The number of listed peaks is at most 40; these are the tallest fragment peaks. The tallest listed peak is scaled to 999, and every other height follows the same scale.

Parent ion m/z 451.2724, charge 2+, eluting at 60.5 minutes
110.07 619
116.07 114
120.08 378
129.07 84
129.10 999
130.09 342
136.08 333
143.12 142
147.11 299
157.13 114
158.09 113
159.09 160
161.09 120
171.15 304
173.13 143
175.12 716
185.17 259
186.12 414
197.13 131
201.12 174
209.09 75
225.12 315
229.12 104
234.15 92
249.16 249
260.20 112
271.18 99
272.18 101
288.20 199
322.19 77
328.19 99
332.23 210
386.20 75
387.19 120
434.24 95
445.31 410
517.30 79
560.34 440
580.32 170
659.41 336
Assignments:
mz,ion
129.10,y1-H2O
560.34,y5
445.31,y4
130.09,y1-NH3
659.41,y6
225.12,b2-H2O
147.11,y1
332.23,y3
328.19,internal-LVD
Interpretation: [Acetyl]-SLVDLGKK - very strong
Chemical formula: C40H72N10O13
Mass error: +2.5 ppm
Matched intensity: 37%
Backbone bonds with an ion: 5 of 7

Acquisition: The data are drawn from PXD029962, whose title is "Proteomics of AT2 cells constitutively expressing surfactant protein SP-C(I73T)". The sample was prepared from Mus musculus. Sample details: strain: C57BL/6J; material: isolated lung alveolar type 2 cells; genotype: Sftpc I73T knock-in (I73T/CreERT). The digest was prepared with trypsin. Spectra were acquired by HCD fragmentation; the instrument was Q Exactive HF.